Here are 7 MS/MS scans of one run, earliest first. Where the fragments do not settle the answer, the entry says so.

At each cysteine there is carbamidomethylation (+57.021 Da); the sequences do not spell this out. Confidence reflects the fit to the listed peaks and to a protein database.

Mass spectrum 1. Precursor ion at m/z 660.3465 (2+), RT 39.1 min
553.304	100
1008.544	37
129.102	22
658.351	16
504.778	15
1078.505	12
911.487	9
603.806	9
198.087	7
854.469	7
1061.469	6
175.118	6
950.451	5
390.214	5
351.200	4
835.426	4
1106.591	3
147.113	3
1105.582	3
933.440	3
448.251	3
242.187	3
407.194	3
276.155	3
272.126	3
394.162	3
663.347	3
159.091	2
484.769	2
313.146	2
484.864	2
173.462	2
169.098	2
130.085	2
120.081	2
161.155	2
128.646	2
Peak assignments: y1 +K at 147.113, y2 +E at 276.155, y3 +M at 407.194, y7 at 835.426, y8 +D at 950.451, y9 +Q at 1078.505, y10++ +K at 603.806, b2 +IK at 242.187, y1-H2O at 129.102, y1-NH3 at 130.085, b8-H2O++ at 448.251
Sequences that fit:
  IKQDVESLMEK (high, 99%)
Molecular formula: C56H98N14O20S; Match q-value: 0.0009; Source protein: Coiled-coil domain-containing protein 91 (CCDC91, Q7Z6B0); Protein's organism: Homo sapiens
Probable co-eluting peptide: GSAPPGPVPEGSIR, charge 2, m/z 660.85; its peaks: y1 at 175.118, y6 at 658.351, b8 at 663.347, y8 at 854.469, y10 at 1008.544

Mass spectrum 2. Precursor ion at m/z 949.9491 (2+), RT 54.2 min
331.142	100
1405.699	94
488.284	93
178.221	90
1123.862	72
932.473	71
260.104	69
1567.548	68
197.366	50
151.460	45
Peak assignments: y13 at 1405.699, b2 +VC at 260.104, b3 +A at 331.142
Sequences that fit:
  VCAYPDVIDPSAHETPK (low, 60%)

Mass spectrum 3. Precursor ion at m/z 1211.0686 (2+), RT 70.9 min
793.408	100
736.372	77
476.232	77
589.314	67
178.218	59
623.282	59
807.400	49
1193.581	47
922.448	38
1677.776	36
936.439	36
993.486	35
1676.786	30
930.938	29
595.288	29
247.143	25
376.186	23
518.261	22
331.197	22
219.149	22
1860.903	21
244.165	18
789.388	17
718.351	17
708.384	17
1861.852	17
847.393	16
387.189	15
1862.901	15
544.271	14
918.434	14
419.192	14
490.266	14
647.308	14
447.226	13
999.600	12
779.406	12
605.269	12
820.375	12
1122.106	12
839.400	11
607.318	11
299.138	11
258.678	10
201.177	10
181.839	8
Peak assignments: y2 +PK at 244.165, y3 +S at 331.197, y15 at 1676.786, y17++ +PS at 930.938, b2 +FV at 247.143, b3 +E at 376.186, b4 +A at 447.226, a2 at 219.149, y15 isotope at 1677.776
Sequences that fit:
  FVEANPSPDASQHSSFFIESPK (fairly high, 90%)
Molecular formula: C109H157N27O36; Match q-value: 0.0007; Source protein: Potassium voltage-gated channel subfamily B member 1 (KCNB1, Q14721); Protein's organism: Homo sapiens

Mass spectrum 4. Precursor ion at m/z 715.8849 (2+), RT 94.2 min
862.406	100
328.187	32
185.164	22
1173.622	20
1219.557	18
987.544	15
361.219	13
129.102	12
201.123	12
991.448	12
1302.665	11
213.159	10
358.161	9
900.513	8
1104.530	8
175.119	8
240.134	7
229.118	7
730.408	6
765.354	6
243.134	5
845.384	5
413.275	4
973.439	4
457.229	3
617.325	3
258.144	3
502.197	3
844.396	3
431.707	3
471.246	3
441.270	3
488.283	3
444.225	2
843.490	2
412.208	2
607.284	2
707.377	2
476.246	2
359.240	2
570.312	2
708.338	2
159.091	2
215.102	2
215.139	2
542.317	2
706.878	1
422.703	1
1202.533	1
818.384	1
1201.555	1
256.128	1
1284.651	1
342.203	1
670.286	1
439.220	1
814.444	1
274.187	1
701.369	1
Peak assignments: y1 +R at 175.119, y3 +LA at 359.240, y4 +E at 488.283, y5 +E at 617.325, y6 +L at 730.408, y7 +L at 843.490, y8 +G at 900.513, y9 +S at 987.544, y10 +W at 1173.622, y11 +E at 1302.665, b2 +KE at 258.144, b3 +W at 444.225, b7 at 814.444, y11-H2O at 1284.651, b2-H2O at 240.134, p-H2O++ at 706.878, p-NH3++ at 707.377, immonium W at 159.091
Sequences that fit:
  KEWSGLLEELAR (high, 99%)
Molecular formula: C64H103N17O20; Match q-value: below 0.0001; Source protein: ATP-dependent 6-phosphofructokinase, platelet type (PFKP, Q01813); Protein's organism: Homo sapiens

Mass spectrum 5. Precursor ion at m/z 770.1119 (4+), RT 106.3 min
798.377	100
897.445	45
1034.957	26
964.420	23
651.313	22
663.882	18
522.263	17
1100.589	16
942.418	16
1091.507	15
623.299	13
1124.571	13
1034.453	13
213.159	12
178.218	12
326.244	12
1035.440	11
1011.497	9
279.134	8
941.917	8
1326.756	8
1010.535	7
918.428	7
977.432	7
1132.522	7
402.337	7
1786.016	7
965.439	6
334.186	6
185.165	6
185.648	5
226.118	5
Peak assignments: y4 at 522.263, y5 +E at 651.313, y6 +F at 798.377, y7 +V at 897.445, y8 +L at 1010.535, y9 +N at 1124.571, b5 at 623.299, b8 +PED at 964.420, b10 +PA at 1132.522, b16++ at 941.917, b17++ +A at 977.432, b18++ +N at 1034.453, b3-CH4SO at 334.186, int(LV-CO) at 185.165, int(LV) at 213.159, int(PQ) at 226.118, b16++ isotope at 942.418, b18++ isotope at 1034.957
Sequences that fit:
  LM[Oxidation]HPQPEDPAKESYQDANLVFEEFAR (fairly high, 90%)
Molecular formula: C136H201N35O45S; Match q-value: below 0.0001; Source protein: S-arrestin (SAG, P10523); Protein's organism: Homo sapiens

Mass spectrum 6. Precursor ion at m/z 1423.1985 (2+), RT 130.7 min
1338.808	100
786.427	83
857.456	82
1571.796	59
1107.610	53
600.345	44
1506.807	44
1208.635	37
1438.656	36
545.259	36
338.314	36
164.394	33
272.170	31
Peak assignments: y2 +PR at 272.170, y5 +INT at 600.345, y6 +W at 786.427, y7 +A at 857.456, y9 +HL at 1107.610, y10 +T at 1208.635, b5 at 545.259
Sequences that fit:
  SINTEVVACSVDSQFTHLAWINTPR (fairly high, 90%)
Molecular formula: C124H193N35O40S; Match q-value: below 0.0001; Source protein: Peroxiredoxin-4 (PRDX4, Q13162); Protein's organism: Homo sapiens

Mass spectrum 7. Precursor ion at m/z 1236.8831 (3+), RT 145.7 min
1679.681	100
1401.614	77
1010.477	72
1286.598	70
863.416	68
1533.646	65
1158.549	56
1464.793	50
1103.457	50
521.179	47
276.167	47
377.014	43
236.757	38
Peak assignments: y2 +TR at 276.167, y7 at 863.416, y8 +F at 1010.477, y10 +EF at 1286.598, y11 +D at 1401.614, b10 at 1103.457
Sequences that fit:
  QLTQDDDTDAVEIAIDNTAFMDEFFSEIEETR (low, 60%)

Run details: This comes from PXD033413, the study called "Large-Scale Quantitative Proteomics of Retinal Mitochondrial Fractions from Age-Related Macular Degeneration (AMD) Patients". Source organism: Homo sapiens. Sample details: material: retinal pigment epithelium, organelle-enriched fraction; clinical group: early AMD (Minnesota Grading System stage 2). The digestion used trypsin. Spectra from Orbitrap Fusion Lumos.